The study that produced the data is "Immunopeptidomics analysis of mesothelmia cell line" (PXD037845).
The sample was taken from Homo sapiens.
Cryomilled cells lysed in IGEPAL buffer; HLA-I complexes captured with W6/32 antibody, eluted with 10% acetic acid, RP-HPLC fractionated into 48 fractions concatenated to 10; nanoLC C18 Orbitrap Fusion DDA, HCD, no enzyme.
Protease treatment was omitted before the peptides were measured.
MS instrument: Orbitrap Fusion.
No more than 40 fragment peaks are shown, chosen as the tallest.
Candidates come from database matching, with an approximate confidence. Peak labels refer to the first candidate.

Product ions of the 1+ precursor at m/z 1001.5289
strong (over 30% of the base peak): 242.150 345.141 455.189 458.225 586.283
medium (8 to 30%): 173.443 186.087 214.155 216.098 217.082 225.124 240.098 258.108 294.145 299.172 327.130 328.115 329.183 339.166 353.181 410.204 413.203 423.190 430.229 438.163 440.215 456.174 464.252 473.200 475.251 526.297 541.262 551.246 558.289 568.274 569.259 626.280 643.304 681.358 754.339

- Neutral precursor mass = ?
  Result 1000.522 Da; calc: (m/z − 1.00728) × 1.

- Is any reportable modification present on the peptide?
  No modification to report.

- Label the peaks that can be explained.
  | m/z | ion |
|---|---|
| 345.141 | int(QSE) |
| 242.150 | b2 |
| 458.225 | b4 |
| 586.283 | b5 |
| 568.274 | b5-18 |
| 473.200 | int(QSEQ) |
| 440.215 | b4-18 |
| 327.130 | int(QSE-18) |
| 569.259 | b5-17 |
| 329.183 | b3 |
| 430.229 | a4 |
| 214.155 | a2 |
| 299.172 | int(INA) |
| 681.358 | b6-18 |
| 558.289 | a5 |

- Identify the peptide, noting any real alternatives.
  1. IQSEQINAV	very likely

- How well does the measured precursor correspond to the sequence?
  Theoretical m/z = 1001.5262, thus error = +2.7 ppm.

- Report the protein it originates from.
  Superkiller complex protein 3 (SKIC3, Q6PGP7), residues 854 to 862.

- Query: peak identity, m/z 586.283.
  That's b5 at m/z 586.283, in other words the first 5 residues (IQSEQ), charge 1+.